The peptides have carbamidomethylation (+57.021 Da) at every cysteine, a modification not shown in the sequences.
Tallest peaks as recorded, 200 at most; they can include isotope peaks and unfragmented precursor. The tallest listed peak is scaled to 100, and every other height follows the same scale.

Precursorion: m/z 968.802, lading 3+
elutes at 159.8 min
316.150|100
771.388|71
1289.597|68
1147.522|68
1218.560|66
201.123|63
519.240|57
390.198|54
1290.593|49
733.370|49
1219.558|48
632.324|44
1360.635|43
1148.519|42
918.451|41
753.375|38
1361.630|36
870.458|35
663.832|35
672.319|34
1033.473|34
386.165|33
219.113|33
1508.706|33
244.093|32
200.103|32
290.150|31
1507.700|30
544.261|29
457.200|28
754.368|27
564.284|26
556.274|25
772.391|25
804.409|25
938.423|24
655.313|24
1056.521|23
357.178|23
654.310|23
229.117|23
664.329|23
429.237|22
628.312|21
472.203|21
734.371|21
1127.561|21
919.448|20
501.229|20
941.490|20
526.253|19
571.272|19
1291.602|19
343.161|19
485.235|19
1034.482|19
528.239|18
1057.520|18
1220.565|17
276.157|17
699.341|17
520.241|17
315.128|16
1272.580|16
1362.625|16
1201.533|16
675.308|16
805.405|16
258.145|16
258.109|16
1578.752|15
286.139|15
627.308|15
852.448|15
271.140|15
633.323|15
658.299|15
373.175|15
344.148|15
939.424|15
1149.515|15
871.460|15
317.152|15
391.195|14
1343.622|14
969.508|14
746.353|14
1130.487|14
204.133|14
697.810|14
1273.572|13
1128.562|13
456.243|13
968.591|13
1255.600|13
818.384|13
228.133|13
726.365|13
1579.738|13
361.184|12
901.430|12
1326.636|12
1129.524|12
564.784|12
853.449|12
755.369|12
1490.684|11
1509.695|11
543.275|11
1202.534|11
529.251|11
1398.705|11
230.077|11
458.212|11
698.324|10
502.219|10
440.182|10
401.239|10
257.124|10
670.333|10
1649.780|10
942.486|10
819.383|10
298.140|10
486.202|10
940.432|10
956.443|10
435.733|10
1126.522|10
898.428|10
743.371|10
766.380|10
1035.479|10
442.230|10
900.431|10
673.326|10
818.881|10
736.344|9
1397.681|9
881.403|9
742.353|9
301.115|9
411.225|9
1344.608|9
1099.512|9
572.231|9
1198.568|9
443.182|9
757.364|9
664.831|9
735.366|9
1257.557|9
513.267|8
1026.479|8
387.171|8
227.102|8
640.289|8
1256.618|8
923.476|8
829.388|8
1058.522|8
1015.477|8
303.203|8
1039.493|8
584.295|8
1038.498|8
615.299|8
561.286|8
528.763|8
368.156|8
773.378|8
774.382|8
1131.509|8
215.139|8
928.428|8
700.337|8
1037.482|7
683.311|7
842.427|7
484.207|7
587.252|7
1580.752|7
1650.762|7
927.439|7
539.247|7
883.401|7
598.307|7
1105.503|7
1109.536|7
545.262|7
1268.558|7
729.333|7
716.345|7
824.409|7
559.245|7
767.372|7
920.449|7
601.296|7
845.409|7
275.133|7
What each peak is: 316.150: b3, 771.388: b7, 1289.597: y12, 1147.522: y10, 1218.560: y11, 201.123: b2, 519.240: y4, 390.198: y3, 1290.593: y12+i, 733.370: y6, 1219.558: y11+i, 632.324: y5, 1360.635: y13, 1148.519: y10+i, 918.451: y8, 753.375: b7-H2O, 1361.630: y13+i, 870.458: b8, 672.319: b6, 1033.473: y9, 386.165: internal-ADAQ, 219.113: internal-AF, 1508.706: y14+i, 244.093: internal-DQ, 200.103: internal-AQ, 290.150: internal-AAF, 1507.700: y14, 544.261: b5, 772.391: b7+i, 804.409: y7, 1056.521: b10, 357.178: internal-LDQ, 654.310: b6-H2O, 229.117: internal-LD, 429.237: b4, 472.203: internal-DLDQ, 734.371: y6+i, 1127.561: b11, 919.448: y8+i, 501.229: y4-H2O, 941.490: b9, 526.253: b5-H2O, 1291.602: y12+2i, 343.161: internal-DQV, 1034.482: y9+i, 1057.520: b10+i, 1220.565: y11+2i, 276.157: y2, 520.241: y4+i, 315.128: internal-DAQ, 1272.580: y12-NH3, 1362.625: y13+2i, 1201.533: y11-NH3, 258.145: y2-H2O, 258.109: internal-ADA, 1578.752: y15, 286.139: internal-VAD, 852.448: b8-H2O, 271.140: internal-AQA, 633.323: y5+i, 373.175: y3-NH3, 344.148: internal-DLD, 1149.515: y10+2i, 871.460: b8+i, 317.152: b3+i, 1130.487: y10-NH3, 1273.572: y12-NH3+i, 1128.562: b11+i, 456.243: internal-LDQV, 228.133: internal-QV, 901.430: y8-NH3, 1129.524: y10-H2O, 853.449: b8-H2O+i, 1490.684: y14-NH3, 1202.534: y11-NH3+i, 230.077: internal-ND, 502.219: y4-NH3, 401.239: a4, 257.124: internal-AAN, 1649.780: y16, 942.486: b9+i, 298.140: b3-H2O, 1035.479: y9+2i, 442.230: internal-DQVV, 673.326: b6+i, 1397.681: b14, 301.115: internal-AND, 411.225: b4-H2O, 387.171: internal-ADAQ+i, 923.476: b9-H2O, 1058.522: b10+2i, 1015.477: y9-H2O, 1039.493: b10-NH3, 615.299: y5-NH3, 215.139: internal-TL, 545.262: b5+i, 716.345: y6-NH3, 920.449: y8+2i
Peptide: SLDLDQVVADAQAAFAAANDNATLENEK
Chance of being right: 99%
Formula: C122H194N34O48
Monoisotopic mass: 2903.3785 Da
Matched intensity: 66%
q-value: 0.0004
Taxon: Cupriavidus metallidurans
Neutral mass: 2903.384 Da

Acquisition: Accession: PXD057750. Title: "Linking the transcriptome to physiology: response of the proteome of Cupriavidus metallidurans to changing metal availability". Sample origin: Cupriavidus metallidurans CH34. Sample details: medium: Tris-buffered mineral salt medium with sodium gluconate. The proteins had been digested by trypsin. The fragmentation method was HCD, and the measurements were made on Orbitrap Exploris 480.